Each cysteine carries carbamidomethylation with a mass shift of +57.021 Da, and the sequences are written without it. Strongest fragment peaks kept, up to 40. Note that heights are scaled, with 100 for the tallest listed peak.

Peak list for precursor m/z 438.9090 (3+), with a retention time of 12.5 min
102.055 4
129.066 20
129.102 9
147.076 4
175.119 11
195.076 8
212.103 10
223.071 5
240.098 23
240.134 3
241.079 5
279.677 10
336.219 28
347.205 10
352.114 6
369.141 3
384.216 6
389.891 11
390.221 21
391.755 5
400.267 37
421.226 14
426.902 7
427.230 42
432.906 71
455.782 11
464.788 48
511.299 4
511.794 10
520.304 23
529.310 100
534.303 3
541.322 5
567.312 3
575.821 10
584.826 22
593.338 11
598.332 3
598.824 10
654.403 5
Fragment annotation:
y(1)	175.119
y(4)^2	279.677
y(5)^2	336.219
y(6)^2	400.267
y(7)^2	464.788
y(8)^2	529.310
y(9)^2	593.338
y(4)-NH3	541.322
y(5)-NH3	654.403
y(6)-NH3^2	391.755
y(7)-H2O^2	455.782
y(8)-H2O^2	520.304
y(9)-NH3^2	584.826
b(2)-H2O	240.098
b(2)-NH3	241.079
b(3)-H2O	369.141
a(1)	102.055
prec-H2O^3	432.906
Putative IDs: {"EQEEKLQRVR": "99%"}
Matched intensity: 66% | Cleavages seen: 7 of 9 | Order taken from the database: Q7-V9

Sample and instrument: Fragmentation: HCD. These are synthetic peptides, not a digest.